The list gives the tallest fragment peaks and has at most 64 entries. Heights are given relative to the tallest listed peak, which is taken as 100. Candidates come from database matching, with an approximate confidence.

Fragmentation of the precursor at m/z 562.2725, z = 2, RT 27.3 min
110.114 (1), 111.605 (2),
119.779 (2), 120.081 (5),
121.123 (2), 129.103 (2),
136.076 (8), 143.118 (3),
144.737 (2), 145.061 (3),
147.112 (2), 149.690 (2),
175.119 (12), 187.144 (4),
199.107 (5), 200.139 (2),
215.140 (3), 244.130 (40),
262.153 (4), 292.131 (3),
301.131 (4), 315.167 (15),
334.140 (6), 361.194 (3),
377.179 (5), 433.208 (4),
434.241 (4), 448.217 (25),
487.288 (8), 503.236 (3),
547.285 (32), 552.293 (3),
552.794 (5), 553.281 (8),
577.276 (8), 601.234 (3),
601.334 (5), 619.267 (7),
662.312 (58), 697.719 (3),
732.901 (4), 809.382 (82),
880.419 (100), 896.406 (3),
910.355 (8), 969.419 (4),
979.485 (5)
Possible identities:
1. SGVAFDVASDR - confident, 99%
Molecular formula: C47H74N14O18 | Precursor error: -0.1 ppm | Bond coverage: 8 of 10 | Protein: Putative propionyl-CoA carboxylase beta chain 5 (accD51, A0A0D8FYL5) | Protein's organism: Ferrimicrobium acidiphilum | Order not fixed by the main ion series: S1-G2, S9-D10
What each peak is: 175.119 is y1, 377.179 is y3, 448.217 is y4, 547.285 is y5, 662.312 is y6, 809.382 is y7, 880.419 is y8, 979.485 is y9, 145.061 is b2, 244.130 is b3, 315.167 is b4, 334.140 is internal AFD, 433.208 is internal VAFD, 120.081 is imm. F

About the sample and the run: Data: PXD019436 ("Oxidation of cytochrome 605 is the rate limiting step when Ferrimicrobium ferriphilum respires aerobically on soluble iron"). Sample species: Ferrimicrobium acidiphilum DSM 19497. Cells lysed in 1% SDS with sonication, reduced with TCEP, alkylated with iodoacetamide, chloroform-methanol precipitated, trypsin digested, SepPak cleaned, basic reverse phase fractionated into 12 fractions; nano C18 LC on Orbitrap Fusion, DDA HCD. The proteins were cleaved with trypsin. Instrument and fragmentation method: Orbitrap Fusion, HCD.